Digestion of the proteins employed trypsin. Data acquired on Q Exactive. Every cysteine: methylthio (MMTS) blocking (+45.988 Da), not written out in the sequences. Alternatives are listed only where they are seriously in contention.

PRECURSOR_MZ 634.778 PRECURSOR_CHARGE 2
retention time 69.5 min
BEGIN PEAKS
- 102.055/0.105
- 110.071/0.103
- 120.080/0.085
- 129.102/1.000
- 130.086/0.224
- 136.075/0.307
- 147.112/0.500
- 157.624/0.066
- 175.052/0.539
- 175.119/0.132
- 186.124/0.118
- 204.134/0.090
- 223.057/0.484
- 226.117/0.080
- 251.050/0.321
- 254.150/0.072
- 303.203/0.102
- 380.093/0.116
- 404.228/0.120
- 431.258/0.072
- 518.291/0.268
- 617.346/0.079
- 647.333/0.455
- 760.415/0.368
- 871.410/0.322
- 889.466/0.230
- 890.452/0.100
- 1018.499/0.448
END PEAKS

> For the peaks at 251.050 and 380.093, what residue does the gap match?
Gap of 129.043 observed, consistent with residue mass 129.043 for glutamate (E).

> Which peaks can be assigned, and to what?
y1 +K 147.11, y3 +GV 303.20, y4 +Q 431.26, y5 +S 518.29, y6 +E 647.33, y7 +L 760.42, y8 +E 889.47, y9 +E 1018.50, b2 +TC 251.05, b3 +E 380.09, y1-H2O 129.10, y1-NH3 130.09, a2 223.06, immonium E 102.06

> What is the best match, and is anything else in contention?
TCEELESQGVK
Probability: 99%
Alternatives: none found

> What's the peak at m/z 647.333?
For m/z 647.333, the assignment is y6: the last 6 residues (ESQGVK), charge 1+.

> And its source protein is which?
Glyoxalase I (GLO1, P50107), residues 128 to 138.

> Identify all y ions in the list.
y1, y3, y4, y5, y6, y7, y8 and y9.

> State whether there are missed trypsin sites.
Missed sites: 0.